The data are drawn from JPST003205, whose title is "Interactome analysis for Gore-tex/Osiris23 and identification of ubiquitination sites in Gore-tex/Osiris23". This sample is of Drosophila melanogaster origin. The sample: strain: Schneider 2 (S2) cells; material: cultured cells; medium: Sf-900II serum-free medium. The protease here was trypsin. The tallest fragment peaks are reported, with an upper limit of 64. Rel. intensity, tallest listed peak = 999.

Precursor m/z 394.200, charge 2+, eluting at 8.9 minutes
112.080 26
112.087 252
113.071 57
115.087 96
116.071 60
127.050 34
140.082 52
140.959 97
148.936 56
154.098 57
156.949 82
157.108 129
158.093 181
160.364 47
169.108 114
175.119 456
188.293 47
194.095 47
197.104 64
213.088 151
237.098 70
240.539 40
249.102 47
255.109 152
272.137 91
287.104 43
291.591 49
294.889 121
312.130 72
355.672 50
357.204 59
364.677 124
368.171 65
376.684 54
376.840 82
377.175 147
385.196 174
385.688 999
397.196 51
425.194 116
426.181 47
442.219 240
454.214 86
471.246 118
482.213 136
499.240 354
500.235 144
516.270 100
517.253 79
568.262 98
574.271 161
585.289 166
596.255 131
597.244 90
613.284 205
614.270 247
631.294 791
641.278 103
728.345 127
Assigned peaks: 175.119: y_1 +R; 517.253: y_6; 574.271: y_7 +G; 631.294: y_8 +G; 385.196: b_5; 442.219: b_6 +G; 499.240: b_7 +G; 613.284: b_8 +N; 157.108: y_1-H2O; 158.093: y_1-NH3; 272.137: y_2-NH3; 614.270: y_8-NH3; 197.104: b_2-NH3; 368.171: b_5-NH3; 425.194: b_6-NH3; 482.213: b_7-NH3; 596.255: b_8-NH3; 357.204: a_5; 471.246: a_7; 585.289: a_8; 385.688: p-NH3^2+; 112.087: immonium R-NH3
ID: RGGGGGGNR, probability 99%
Modified residues: none
Monoisotopic mass: 786.3845 Da
Matched intensity: 64%
Backbone bonds with an ion: 7 of 8
Protein: ATP-dependent RNA helicase p62 (Rm62, P19109)
Taxon: Drosophila melanogaster
Order not shown by the fragments: none